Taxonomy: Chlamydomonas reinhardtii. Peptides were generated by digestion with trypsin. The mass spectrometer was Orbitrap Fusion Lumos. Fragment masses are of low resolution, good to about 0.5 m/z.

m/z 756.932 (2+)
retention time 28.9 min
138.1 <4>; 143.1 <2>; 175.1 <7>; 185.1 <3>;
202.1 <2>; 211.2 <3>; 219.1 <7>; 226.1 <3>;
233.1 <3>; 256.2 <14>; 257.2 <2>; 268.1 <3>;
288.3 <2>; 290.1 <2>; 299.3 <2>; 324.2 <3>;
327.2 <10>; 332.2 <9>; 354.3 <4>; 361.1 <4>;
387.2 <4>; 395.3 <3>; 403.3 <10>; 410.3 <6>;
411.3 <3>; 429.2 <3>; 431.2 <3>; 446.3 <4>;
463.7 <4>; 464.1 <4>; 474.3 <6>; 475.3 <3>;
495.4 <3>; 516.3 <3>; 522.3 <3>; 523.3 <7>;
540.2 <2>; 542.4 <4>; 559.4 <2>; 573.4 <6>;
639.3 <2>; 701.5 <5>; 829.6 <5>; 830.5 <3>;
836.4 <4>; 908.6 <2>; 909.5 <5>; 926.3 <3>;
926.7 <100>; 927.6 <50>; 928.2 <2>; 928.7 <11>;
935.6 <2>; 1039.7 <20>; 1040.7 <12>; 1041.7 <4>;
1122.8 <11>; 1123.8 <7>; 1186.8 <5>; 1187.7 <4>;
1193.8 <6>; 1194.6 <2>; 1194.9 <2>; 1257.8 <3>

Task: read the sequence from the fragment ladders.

The precursor has m/z 756.932 and charge 2+, which gives a neutral mass of 1511.849 Da.

y ladder, read from the C-terminal end, beginning with water plus a proton (19.018):
y1 175.1: +156.1 = R
y2 288.3: +113.2 = L/I
y3 387.2: +98.9 = V
y(n) 573.4: +186.2 = a gap (could be W, or A + D, or E + G, or S + V, in either order)
y(n) 701.5: +128.1 = K/Q
y(n) 829.6: +128.1 = K/Q
y(n) 926.7: +97.1 = P
y(n) 1039.7: +113.0 = L/I
y(n) 1186.8: +147.1 = maybe F, or M(+15.99)
y(n) 1257.8: +71.0 = A
Going from the last y ion to the whole peptide (MH+): 255.1 = a gap (could be R + V, in either order)

b ladder, read from the N-terminal end, beginning with a proton (1.007):
b2 143.1: +142.1 = maybe A + A
b3 256.2: +113.1 = L/I
b4 327.2: +71.0 = A
b5 474.3: +147.1 = maybe F, or M(+15.99)

Partial sequence: <gap 142.1>LA<gap 147.1>LP(K/Q)(K/Q)<gap 186.2>VLR. Mass does not tell L from I, so L stands for either.

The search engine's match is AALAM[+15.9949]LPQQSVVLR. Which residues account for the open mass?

142.1: AA, 142.074 by calculation
147.1: M[+15.9949], 147.035 by calculation
186.2: SV, 186.100 by calculation
Its calculated mass is 1511.849 Da, and the precursor gives 1511.849.

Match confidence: confident
Annotation:
y8: 926.7
y8 isotope: 927.6
y9: 1039.7
b3: 256.2
y9 isotope: 1040.7
b4: 327.2
y1: 175.1
b5: 474.3
y5: 573.4
y10: 1186.8
y6: 701.5
y7: 829.6
y8-NH3: 909.5
a5: 446.3
y3: 387.2
y10 isotope: 1187.7
y11: 1257.8
y7 isotope: 830.5
y8-H2O: 908.6
b2: 143.1
y2: 288.3
a4: 299.3
a6: 559.4